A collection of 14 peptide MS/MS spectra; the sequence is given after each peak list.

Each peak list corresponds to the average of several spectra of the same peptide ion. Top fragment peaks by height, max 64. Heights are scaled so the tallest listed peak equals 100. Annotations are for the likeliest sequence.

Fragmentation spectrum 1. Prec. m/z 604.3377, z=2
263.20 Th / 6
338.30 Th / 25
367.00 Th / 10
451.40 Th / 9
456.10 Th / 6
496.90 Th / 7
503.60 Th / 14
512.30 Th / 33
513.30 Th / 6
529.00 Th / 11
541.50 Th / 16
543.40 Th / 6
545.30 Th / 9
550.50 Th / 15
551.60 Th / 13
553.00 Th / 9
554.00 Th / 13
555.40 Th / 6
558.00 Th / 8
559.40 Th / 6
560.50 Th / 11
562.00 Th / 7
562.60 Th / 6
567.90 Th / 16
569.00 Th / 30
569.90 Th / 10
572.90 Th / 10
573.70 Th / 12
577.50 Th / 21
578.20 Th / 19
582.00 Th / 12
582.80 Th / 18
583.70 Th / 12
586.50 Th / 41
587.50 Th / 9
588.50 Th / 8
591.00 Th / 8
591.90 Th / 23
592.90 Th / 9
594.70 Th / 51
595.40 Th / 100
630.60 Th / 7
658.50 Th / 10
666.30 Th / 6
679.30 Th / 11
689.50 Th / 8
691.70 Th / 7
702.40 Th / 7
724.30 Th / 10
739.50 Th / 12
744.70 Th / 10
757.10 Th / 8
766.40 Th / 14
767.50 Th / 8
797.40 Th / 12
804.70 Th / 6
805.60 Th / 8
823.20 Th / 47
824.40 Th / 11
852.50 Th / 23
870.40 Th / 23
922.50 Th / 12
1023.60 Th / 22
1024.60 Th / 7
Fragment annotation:
338.30  y2
451.40  y3
512.30  y9++
550.50  y4
569.00  y10++
595.40  prec-H2O++
658.50  b7
679.30  y5
739.50  b8-H2O
766.40  y6
767.50  y6 isotope
823.20  y7
852.50  b9-H2O
870.40  b9
922.50  y8
1023.60  y9
1024.60  y9 isotope
Ranking:
1. AITVGSEVLYR | secure
Modifications: none
Bond coverage: 9 of 10
Protein match: Glucan 1,3-beta-glucosidase (bgl2, O13990)
Location: 135-145

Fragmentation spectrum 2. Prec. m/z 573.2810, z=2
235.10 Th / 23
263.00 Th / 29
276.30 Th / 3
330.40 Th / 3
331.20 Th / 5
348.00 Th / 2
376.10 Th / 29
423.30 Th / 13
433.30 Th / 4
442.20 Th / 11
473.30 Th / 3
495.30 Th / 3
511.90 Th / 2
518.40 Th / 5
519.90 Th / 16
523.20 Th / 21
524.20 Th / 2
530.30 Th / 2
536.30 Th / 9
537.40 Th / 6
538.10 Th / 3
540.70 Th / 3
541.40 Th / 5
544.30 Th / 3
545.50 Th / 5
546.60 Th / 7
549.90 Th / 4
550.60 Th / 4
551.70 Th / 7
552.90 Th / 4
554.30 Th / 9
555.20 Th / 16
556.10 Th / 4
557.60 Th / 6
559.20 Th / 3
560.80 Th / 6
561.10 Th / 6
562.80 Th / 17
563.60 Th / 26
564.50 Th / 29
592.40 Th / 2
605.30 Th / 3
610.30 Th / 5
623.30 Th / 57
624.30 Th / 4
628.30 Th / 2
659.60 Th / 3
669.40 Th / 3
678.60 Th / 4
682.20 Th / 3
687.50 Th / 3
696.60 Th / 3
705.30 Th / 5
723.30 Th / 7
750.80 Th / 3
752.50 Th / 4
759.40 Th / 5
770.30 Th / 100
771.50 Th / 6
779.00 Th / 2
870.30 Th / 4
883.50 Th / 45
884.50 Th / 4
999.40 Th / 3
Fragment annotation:
235.10  a2
263.00  b2
376.10  b3
423.30  y3
442.20  y7++
523.20  b4
524.20  b4 isotope
536.30  y4
564.50  prec-H2O++
605.30  y5-H2O
610.30  b5
623.30  y5
624.30  y5 isotope
705.30  b6-H2O
723.30  b6
770.30  y6
870.30  b7
883.50  y7
884.50  y7 isotope
999.40  b8
Ranking:
1. DFLFSLM[Oxidation]EK | secure
Modifications: oxidation on M7
Bond coverage: 7 of 8
Protein match: Ubiquinone biosynthesis O-methyltransferase, mitochondrial (coq3, O74421)
Location: 165-173

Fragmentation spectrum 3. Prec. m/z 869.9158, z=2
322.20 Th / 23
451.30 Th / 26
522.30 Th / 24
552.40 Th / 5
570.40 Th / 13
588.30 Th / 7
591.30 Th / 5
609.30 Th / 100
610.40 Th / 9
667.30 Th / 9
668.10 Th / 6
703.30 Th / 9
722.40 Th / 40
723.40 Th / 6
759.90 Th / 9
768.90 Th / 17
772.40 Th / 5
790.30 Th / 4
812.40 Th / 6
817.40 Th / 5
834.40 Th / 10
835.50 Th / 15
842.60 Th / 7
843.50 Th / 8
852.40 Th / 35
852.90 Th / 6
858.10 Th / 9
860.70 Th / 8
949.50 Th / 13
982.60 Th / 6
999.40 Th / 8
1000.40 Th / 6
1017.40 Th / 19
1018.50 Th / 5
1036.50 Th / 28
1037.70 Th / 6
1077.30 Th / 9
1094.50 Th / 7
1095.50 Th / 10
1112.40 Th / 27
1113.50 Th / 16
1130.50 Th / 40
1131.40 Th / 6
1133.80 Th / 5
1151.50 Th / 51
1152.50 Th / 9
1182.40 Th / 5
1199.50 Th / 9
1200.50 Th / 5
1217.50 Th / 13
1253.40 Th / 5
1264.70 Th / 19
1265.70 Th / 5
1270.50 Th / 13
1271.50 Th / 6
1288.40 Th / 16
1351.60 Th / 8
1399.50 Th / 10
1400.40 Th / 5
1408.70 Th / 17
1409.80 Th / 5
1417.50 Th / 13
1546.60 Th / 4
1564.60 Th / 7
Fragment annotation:
322.20  y2
451.30  y3
522.30  y4
588.30  b6
591.30  y5-H2O
609.30  y5
610.40  y5 isotope
667.30  y12-H2O++
703.30  b7
722.40  y6
723.40  y6 isotope
759.90  y14-H2O++
768.90  y14++
772.40  b8-H2O
790.30  b8
812.40  y15++
817.40  y7-H2O
835.50  y7
949.50  y8
999.40  b10-H2O
1017.40  b10
1036.50  y9
1037.70  y9 isotope
1130.50  b11
1131.40  b11 isotope
1151.50  y10
1152.50  y10 isotope
1199.50  b12-H2O
1217.50  b12
1264.70  y11
1265.70  y11 isotope
1270.50  b13-H2O
1351.60  y12
1408.70  y13
1409.80  y13 isotope
1417.50  b14
1546.60  b15-H2O
1564.60  b15
Ranking:
1. DSQGSLDSNLLSAEFR | secure
Modifications: none
Bond coverage: 15 of 15
Protein match: MICOS complex subunit mic19 (mic19, P87150)
Location: 80-95

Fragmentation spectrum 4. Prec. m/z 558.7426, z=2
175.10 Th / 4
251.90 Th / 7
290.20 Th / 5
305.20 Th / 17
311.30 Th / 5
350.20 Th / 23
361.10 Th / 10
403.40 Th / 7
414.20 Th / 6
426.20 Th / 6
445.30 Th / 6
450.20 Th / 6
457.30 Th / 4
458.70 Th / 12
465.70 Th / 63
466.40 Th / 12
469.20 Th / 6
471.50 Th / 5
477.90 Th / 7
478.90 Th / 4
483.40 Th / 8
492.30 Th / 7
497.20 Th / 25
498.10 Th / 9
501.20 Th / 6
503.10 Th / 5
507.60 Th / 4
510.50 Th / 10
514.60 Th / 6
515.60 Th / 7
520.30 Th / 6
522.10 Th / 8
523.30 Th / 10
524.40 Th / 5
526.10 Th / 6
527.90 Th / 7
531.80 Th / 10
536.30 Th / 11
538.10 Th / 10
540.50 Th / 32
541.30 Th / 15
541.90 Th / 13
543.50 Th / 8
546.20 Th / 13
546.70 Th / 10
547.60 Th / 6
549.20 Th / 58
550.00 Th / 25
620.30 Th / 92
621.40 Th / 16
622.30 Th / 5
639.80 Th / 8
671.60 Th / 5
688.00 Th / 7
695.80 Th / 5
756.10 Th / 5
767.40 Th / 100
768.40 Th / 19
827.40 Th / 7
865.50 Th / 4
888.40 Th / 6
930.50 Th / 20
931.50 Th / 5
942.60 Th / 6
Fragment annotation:
175.10  y1
290.20  y2
350.20  b3
403.40  y3
465.70  y7++
469.20  a4
497.20  b4
498.10  b4 isotope
536.30  b5-H2O
546.20  y4-NH3
620.30  y5
621.40  y5 isotope
767.40  y6
768.40  y6 isotope
827.40  b7
930.50  y7
931.50  y7 isotope
Ranking:
1. DAYFGC[Carbamidomethyl]LDR | secure
Modifications: carbamidomethylation on C6
Bond coverage: 6 of 8
Protein match: Cytochrome c oxidase subunit 6B-like protein new16 (new16, G2TRP6)
Location: 20-28

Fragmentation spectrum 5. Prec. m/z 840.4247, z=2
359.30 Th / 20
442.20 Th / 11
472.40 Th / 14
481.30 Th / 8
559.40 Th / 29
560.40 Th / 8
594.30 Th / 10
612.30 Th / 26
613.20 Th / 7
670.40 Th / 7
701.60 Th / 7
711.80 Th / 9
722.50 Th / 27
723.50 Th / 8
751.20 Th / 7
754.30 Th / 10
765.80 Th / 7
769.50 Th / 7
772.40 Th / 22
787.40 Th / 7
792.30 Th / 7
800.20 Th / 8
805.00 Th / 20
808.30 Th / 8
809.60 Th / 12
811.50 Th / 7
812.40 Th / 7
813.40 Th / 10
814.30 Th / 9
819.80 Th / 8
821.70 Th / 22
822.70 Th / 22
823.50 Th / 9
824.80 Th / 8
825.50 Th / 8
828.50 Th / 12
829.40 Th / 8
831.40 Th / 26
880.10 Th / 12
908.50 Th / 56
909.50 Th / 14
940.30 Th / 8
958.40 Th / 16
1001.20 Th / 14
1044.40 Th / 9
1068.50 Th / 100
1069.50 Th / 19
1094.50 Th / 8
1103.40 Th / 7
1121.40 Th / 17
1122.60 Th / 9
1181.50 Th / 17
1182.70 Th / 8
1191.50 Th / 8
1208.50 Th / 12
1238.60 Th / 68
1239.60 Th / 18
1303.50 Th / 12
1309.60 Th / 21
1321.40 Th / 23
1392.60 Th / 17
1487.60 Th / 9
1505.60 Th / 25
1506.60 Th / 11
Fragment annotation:
359.30  y3
442.20  b5
472.40  y4
481.30  b6-H2O
559.40  y5
560.40  y5 isotope
594.30  b7-H2O
612.30  b7
613.20  b7 isotope
711.80  y13++
722.50  y6
723.50  y6 isotope
754.30  b8-H2O
769.50  y14++
772.40  b8
805.00  y15++
811.50  b9-H2O
831.40  prec-H2O++
908.50  y8
909.50  y8 isotope
940.30  b10-H2O
958.40  b10
1068.50  y9
1069.50  y9 isotope
1103.40  b11-H2O
1121.40  b11
1122.60  b11 isotope
1181.50  y10
1182.70  y10 isotope
1208.50  b12
1238.60  y11
1239.60  y11 isotope
1303.50  b13-H2O
1309.60  y12
1321.40  b13
1392.60  b14
1487.60  b15-H2O
1505.60  b15
1506.60  b15 isotope
Ranking:
1. AADLAGLC[Carbamidomethyl]GEYSLAIR | secure
Modifications: carbamidomethylation on C8
Bond coverage: 14 of 15
Protein match: Probable vesicular-fusion protein sec17 homolog (sec17, Q9P4X4)
Location: 161-176

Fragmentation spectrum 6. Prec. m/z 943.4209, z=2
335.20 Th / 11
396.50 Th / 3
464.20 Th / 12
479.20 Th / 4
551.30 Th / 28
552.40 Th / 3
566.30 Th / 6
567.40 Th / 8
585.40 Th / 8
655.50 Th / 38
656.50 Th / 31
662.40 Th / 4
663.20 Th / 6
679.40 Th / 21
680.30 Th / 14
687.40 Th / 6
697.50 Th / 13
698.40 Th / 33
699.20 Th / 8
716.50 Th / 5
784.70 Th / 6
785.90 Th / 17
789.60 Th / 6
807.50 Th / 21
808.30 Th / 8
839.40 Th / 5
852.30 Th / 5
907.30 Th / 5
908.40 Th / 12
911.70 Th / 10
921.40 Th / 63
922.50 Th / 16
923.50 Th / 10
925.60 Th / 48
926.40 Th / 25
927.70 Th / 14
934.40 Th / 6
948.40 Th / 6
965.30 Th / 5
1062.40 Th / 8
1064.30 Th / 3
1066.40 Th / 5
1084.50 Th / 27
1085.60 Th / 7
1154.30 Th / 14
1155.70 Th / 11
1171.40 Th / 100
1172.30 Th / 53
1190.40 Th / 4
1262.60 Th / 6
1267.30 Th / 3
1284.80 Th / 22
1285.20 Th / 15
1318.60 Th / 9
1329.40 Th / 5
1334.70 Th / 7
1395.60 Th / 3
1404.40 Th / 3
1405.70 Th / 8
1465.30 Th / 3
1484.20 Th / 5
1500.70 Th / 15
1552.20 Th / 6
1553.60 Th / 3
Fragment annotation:
335.20  y2
464.20  y3
551.30  y4
552.40  y4 isotope
585.40  b6-NH3
662.40  y5-NH3
679.40  y5
687.40  a7
697.50  b7-H2O
698.40  b7-NH3
807.50  y6 or y13++
908.40  y15++
921.40  y7
922.50  y7 isotope
934.40  prec-H2O++
948.40  b9-NH3
1066.40  y8-H2O
1084.50  y8
1085.60  y8 isotope
1171.40  y9
1172.30  y9 isotope
1284.80  y10
1318.60  b12-NH3
1395.60  y11-H2O
1405.70  b13-NH3
1500.70  y12
Ranking:
1. ANSLSEISYNQQSEC[Carbamidomethyl]R | secure
Modifications: carbamidomethylation on C15
Bond coverage: 10 of 15
Protein match: GYF domain-containing protein mpd2 (mpd2, O36025)
Location: 507-522

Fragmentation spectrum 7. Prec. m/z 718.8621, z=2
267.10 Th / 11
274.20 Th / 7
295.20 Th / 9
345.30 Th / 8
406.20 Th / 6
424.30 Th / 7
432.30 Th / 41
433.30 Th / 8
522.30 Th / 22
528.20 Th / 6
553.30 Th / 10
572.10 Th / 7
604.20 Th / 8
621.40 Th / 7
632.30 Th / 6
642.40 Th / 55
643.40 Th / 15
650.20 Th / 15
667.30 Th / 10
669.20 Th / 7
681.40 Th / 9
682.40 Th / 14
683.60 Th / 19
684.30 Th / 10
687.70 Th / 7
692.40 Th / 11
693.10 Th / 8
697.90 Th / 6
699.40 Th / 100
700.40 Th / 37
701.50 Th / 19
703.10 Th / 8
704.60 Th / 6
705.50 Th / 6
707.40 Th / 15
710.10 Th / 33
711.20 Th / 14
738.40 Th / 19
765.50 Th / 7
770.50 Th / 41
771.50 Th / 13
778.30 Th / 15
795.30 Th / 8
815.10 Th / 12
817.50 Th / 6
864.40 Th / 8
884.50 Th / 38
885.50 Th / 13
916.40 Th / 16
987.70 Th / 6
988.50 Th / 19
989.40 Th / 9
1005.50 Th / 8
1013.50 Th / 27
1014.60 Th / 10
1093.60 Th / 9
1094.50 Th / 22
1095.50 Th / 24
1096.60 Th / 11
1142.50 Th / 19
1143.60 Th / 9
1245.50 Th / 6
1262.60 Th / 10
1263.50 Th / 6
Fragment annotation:
267.10  a2
274.20  y2
295.20  b2
345.30  y3
406.20  b3-H2O
424.30  b3
432.30  y4
433.30  y4 isotope
553.30  b4
642.40  y6
643.40  y6 isotope
650.20  b5-NH3
667.30  b5
681.40  y7-H2O
682.40  y7-NH3
699.40  y7
700.40  y7 isotope
710.10  prec-H2O++
738.40  b6
770.50  y8
771.50  y8 isotope
778.30  b7-NH3
795.30  b7
864.40  a8
884.50  y9
885.50  y9 isotope
988.50  b9-NH3
989.40  b9-NH3 isotope
1005.50  b9
1013.50  y10
1014.60  y10 isotope
1142.50  y11
1143.60  y11 isotope
1245.50  b12-NH3
1262.60  b12
1263.50  b12 isotope
Ranking:
1. FFEENAGPISAVR | secure
Modifications: none
Bond coverage: 10 of 12
Protein match: La protein homolog (sla1, P87058)
Location: 175-187

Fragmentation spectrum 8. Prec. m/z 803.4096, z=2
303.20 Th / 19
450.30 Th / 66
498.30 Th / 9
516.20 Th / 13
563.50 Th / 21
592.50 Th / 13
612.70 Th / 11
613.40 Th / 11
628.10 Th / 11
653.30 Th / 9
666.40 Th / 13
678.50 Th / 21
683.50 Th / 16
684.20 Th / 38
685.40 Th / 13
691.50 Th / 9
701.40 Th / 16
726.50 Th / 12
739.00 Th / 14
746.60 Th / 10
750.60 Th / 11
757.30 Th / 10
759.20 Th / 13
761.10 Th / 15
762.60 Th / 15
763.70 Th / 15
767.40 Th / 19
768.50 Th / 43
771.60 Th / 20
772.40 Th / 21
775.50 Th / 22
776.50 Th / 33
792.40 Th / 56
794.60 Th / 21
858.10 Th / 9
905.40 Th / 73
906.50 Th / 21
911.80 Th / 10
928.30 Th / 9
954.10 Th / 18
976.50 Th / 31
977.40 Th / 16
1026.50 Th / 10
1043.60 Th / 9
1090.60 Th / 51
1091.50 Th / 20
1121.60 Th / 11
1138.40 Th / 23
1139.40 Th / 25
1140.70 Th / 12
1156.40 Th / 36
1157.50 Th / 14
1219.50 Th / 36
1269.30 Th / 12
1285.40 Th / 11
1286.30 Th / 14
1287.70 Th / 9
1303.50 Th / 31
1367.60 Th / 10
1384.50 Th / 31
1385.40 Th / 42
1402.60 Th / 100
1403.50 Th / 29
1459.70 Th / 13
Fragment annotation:
303.20  y3
450.30  y4
498.30  b5-H2O
516.20  b5
563.50  y5
613.40  b6-NH3
678.50  y6
684.20  b7-NH3
701.40  b7
792.40  y7
794.60  prec-H2O++
905.40  y8
906.50  y8 isotope
928.30  b9
976.50  y9
977.40  y9 isotope
1026.50  b10-NH3
1043.60  b10
1090.60  y10
1091.50  y10 isotope
1138.40  b11-H2O
1139.40  b11-NH3
1156.40  b11
1157.50  b11 isotope
1219.50  y11
1303.50  b12
1402.60  b13
1403.50  b13 isotope
1459.70  b14
Ranking:
1. GTEVENALNDIFVGK | secure
Modifications: none
Bond coverage: 11 of 14
Protein match: Ubiquitin carboxyl-terminal hydrolase 15 (ubp15, Q9UTT1)
Location: 329-343

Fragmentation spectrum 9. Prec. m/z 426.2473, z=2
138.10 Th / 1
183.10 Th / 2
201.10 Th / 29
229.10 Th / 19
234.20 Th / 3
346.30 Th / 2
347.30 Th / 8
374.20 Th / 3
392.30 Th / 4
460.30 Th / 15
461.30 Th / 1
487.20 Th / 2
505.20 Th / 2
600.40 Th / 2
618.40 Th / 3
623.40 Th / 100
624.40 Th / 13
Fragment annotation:
201.10  a2
229.10  b2
234.20  y2
347.30  y3
374.20  b3-H2O
392.30  b3
460.30  y4
461.30  y4 isotope
505.20  b4
600.40  b5-H2O
618.40  b5
623.40  y5
624.40  y5 isotope
Ranking:
1. DLYLLSK | secure
Modifications: none
Bond coverage: 4 of 6
Protein match: Probable isocitrate dehydrogenase [NADP], mitochondrial (idp1, O14254)
Location: 406-412

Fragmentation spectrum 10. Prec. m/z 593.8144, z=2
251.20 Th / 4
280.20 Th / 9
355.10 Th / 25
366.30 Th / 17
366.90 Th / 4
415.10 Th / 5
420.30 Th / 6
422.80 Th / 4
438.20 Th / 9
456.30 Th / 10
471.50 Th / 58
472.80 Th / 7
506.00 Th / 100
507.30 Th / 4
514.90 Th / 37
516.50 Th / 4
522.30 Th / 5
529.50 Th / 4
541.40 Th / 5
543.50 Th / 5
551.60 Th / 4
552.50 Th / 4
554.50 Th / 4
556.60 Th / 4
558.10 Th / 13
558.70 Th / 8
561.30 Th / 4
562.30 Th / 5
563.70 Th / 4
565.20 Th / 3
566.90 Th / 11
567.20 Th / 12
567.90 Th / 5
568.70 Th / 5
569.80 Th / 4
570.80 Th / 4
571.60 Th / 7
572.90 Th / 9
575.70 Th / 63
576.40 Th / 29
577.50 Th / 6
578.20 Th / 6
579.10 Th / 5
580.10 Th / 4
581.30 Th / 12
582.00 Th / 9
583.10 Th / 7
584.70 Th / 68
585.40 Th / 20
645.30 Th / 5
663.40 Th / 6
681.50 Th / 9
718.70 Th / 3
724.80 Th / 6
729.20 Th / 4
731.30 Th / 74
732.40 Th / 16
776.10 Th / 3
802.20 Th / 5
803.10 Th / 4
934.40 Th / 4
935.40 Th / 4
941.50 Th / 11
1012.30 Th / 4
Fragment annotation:
366.30  y6++
438.20  b5-H2O
456.30  b5
471.50  y8++
506.00  y4 or y9-H2O++
514.90  y9++
558.70  y10++
584.70  prec-H2O++
663.40  b7-H2O
681.50  b7
731.30  y6
732.40  y6 isotope
941.50  y8
Ranking:
1. ASSPLPQPSFR | secure
Modifications: none
Bond coverage: 5 of 10
Protein match: Protein atp12, mitochondrial (atp12, Q9UT16)
Location: 29-39

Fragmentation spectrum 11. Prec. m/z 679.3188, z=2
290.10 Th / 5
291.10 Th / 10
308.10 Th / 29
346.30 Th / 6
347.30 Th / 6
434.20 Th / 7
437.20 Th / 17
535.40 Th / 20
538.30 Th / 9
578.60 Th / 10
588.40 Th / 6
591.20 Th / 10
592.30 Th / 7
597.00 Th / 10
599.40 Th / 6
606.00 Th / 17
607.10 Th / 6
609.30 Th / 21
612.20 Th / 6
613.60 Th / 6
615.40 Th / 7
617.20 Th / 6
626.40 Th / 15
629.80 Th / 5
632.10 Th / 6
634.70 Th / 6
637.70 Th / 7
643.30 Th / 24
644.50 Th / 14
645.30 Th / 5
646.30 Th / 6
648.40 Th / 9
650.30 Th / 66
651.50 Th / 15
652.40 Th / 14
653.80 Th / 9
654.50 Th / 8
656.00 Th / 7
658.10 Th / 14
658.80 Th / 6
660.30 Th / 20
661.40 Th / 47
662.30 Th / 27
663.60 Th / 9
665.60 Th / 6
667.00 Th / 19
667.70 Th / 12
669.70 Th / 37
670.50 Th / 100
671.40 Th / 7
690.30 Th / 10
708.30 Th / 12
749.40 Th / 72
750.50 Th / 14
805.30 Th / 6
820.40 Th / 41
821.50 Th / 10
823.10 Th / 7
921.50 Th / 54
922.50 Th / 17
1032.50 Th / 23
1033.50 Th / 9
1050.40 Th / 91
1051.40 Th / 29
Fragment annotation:
290.10  b2-H2O
308.10  b2
434.20  y4
437.20  b3
535.40  y5
538.30  b4
591.20  b5-H2O
606.00  y11++
609.30  b5
650.30  y6
670.50  prec-H2O++
690.30  b6-H2O
708.30  b6
749.40  y7
750.50  y7 isotope
805.30  b7-H2O
820.40  y8
821.50  y8 isotope
921.50  y9
922.50  y9 isotope
1032.50  y10-H2O
1050.40  y10
1051.40  y10 isotope
Ranking:
1. FC[Carbamidomethyl]ETAVDTSSIK | secure
Modifications: carbamidomethylation on C2
Bond coverage: 8 of 11
Protein match: Pre-mRNA-splicing factor cwf10 (cwf10, O94316)
Location: 676-687

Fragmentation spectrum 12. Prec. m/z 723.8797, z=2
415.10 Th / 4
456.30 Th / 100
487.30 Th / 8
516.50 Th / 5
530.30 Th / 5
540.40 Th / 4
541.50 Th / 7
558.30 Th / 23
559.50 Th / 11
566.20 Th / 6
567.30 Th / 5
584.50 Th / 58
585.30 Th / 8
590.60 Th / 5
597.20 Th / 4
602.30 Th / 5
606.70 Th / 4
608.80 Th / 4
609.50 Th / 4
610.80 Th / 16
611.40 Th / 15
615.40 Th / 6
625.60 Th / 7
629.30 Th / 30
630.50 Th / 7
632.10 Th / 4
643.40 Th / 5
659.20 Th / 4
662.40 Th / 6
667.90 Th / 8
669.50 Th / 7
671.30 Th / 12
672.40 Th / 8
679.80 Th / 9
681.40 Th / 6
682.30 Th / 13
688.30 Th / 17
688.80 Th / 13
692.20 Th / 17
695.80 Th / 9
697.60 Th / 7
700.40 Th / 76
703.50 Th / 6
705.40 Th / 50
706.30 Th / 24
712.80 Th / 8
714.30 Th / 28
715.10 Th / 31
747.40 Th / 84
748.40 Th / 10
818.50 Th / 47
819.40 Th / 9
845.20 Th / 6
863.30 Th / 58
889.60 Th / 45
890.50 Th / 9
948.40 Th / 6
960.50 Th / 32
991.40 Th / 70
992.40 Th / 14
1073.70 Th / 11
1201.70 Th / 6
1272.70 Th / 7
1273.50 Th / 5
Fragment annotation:
456.30  y4
487.30  b5
530.30  a6
540.40  b6-H2O
558.30  b6
584.50  y5
611.40  b7-H2O
629.30  b7
682.30  b8-H2O
688.30  y13++
700.40  b8
715.10  prec-H2O++
747.40  y6
748.40  y6 isotope
818.50  y7
819.40  y7 isotope
863.30  b9
889.60  y8
890.50  y8 isotope
960.50  y9
991.40  b10
992.40  b10 isotope
1073.70  y10
1201.70  b12
1272.70  b13
1273.50  b13 isotope
Ranking:
1. AC[Carbamidomethyl]AALAAAYQPLAR | secure
Modifications: carbamidomethylation on C2
Bond coverage: 10 of 13
Protein match: Serine/threonine-protein kinase tor2 (tor2, Q9Y7K2)
Location: 1152-1165

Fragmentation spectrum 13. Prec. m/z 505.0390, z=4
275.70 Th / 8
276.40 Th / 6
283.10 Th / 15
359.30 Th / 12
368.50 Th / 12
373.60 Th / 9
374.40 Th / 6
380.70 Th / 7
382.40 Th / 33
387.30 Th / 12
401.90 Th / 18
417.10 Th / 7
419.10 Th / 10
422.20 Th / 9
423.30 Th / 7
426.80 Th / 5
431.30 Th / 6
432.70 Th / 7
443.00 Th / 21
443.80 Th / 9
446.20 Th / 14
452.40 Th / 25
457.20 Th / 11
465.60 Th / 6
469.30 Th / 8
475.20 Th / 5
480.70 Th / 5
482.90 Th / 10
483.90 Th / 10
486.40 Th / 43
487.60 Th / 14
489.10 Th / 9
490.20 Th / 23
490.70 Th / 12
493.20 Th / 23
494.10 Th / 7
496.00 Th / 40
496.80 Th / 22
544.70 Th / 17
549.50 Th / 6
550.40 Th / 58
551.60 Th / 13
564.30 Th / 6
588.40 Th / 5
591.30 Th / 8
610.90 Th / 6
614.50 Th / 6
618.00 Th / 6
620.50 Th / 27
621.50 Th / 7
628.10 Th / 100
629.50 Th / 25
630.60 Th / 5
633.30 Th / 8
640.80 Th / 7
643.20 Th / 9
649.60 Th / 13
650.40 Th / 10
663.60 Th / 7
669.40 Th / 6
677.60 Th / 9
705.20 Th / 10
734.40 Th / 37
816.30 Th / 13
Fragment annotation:
382.40  b7++
387.30  y3
550.40  y4
551.60  y4 isotope
620.50  b12-H2O++
628.10  y11++
629.50  b12++
633.30  b6-NH3
663.60  y5
734.40  b14++
816.30  b15++
Ranking:
1. GHVLQDIPRPGSPLYLVR | probable
Modifications: none
Bond coverage: 5 of 17
Protein match: Pre-mRNA-splicing factor cwf10 (cwf10, O94316)
Location: 869-886

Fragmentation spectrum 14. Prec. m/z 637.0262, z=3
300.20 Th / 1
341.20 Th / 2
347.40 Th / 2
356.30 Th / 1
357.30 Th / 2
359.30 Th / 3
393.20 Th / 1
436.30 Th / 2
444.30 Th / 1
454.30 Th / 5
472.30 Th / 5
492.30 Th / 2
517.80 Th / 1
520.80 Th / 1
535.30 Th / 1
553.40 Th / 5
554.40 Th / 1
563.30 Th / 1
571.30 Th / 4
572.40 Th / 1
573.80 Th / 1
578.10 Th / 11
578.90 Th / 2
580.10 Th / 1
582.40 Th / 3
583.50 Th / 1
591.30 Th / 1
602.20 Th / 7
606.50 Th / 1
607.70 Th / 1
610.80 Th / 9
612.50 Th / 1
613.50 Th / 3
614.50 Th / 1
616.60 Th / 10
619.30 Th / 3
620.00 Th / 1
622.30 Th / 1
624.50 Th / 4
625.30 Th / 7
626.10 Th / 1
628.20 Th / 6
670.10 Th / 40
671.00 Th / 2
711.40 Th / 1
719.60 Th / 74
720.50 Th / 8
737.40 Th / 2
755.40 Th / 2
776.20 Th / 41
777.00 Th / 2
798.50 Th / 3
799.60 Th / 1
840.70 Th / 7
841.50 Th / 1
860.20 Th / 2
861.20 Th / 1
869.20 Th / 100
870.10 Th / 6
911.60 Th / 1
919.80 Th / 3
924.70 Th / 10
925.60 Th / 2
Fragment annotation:
341.20  b4-H2O
359.30  b4
454.30  b5-H2O
472.30  b5
553.40  b6-H2O
554.40  b6-H2O isotope
571.30  b6
572.40  b6 isotope
578.10  y10++
582.40  y5
583.50  y5 isotope
670.10  y12++
719.60  y13++
755.40  b8
776.20  y14++
798.50  y7
799.60  y7 isotope
840.70  y15++
869.20  y16++
919.80  y17++
Ranking:
1. ATGEIVAINEISEPKPLK | secure
Modifications: none
Bond coverage: 9 of 17

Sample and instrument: The material is from Schizosaccharomyces pombe. The peptide ions were fragmented by CID. Fragment m/z values are accurate only to about 0.5.